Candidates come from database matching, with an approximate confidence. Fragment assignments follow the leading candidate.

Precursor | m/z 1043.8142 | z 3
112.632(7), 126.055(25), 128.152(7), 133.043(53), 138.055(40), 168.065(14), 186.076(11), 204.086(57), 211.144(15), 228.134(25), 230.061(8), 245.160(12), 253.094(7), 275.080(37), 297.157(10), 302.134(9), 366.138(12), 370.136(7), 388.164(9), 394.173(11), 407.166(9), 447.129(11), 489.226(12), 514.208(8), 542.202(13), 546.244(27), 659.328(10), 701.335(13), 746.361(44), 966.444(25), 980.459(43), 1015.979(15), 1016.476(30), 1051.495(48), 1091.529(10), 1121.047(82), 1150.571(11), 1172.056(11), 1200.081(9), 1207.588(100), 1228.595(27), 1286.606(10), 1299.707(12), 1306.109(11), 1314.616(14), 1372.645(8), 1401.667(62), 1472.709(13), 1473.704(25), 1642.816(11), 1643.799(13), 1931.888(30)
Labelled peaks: 489.226 y4, 546.244 y5 +G, 659.328 y6 +L, 746.361 y7 +S, 980.459 y9 +SF, 1051.495 y10 +A, 1150.571 y11 +V, 1207.588 y12 +G, 1401.667 y13 +H[Carbamidomethyl], 701.335 y13²⁺, 1472.709 y14 +A, 1642.816 y16 +GL, 1931.888 y18 +C[Carbamidomethyl]E, 966.444 y18²⁺, 1015.979 y19²⁺ +V, 1121.047 y21²⁺ +PL, 1200.081 y23²⁺ +GT, 1228.595 y24²⁺ +G, 1314.616 y26²⁺ +GD, 228.134 b3 +GGI, 388.164 b4 +C[Carbamidomethyl], 1306.109 y26-NH3²⁺, 542.202 b6-NH3, 211.144 PL internal, 275.080 C[Carbamidomethyl]N internal, 447.129 C[Carbamidomethyl]NGD internal, 133.043 imm C(cam), 1016.476 y19²⁺ iso1
Suggested sequence: GGIC[Carbamidomethyl]NGDGGTPLVC[Carbamidomethyl]EGLAH[Carbamidomethyl]GVASFSLGPC[Carbamidomethyl]GR
Reliability: fairly high, 90%
Mods: carbamidomethylation on C4, carbamidomethylation on C14, carbamidomethylation on H19 and carbamidomethylation on C29; Chemical formula: C129H205N41O44S3; Error: -0.6 ppm; Matched intensity: 70%; Bond coverage: 19 of 30; From protein: Azurocidin (AZU1, P20160); Precursor neutral mass: 3128.421 Da; Order not fixed by the main ion series: G1-I3, G6-D7, G9-T10, P11-L12, C14-E15, G16-L17, S23-F24, P28-R31

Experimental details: The sample analysed here came from Homo sapiens. Sample details: material: sputum. The digestion used trypsin. Recorded on Q Exactive HF.